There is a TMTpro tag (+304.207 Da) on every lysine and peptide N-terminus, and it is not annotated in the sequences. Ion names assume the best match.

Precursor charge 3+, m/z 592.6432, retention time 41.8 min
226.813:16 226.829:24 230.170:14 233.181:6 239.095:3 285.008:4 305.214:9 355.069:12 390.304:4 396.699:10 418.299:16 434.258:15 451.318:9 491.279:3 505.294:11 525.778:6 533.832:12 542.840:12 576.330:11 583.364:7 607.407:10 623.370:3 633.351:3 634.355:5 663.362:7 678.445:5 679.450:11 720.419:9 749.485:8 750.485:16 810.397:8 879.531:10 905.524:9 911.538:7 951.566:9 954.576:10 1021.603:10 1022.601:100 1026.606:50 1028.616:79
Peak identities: 305.214: cleaved tag, 451.318: y(1), 623.370: y(3), 663.362: b(4), 720.419: y(4), 810.397: b(5)
Rank 1: AGTEM(ox)VM(ox)PGDK [high]
PTMs: oxidation on M5 and oxidation on M7; Chemical formula: C62[13C]14H128N14[15N]4O25S2; Error: -0.7 ppm; Share of listed intensity explained: 8%; Bond coverage: 5 of 10; Protein: Elongation factor Tu (tuf, Q6MJ00); Residues: 348-358; Observed mass: 1774.908 Da; Order not fixed by the main ion series: A1-E4, V6-M7, G9-D10

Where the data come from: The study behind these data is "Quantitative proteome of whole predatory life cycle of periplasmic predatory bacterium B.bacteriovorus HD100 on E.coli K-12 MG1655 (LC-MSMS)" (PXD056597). Taxon: Bdellovibrio bacteriovorus HD100. The sample: strain: HD100 and K-12 MG1655; material: cell pellet; genotype: wild type; medium: Ca/HEPES buffer. The enzyme used for digestion was trypsin. Instrument = Orbitrap Fusion Lumos.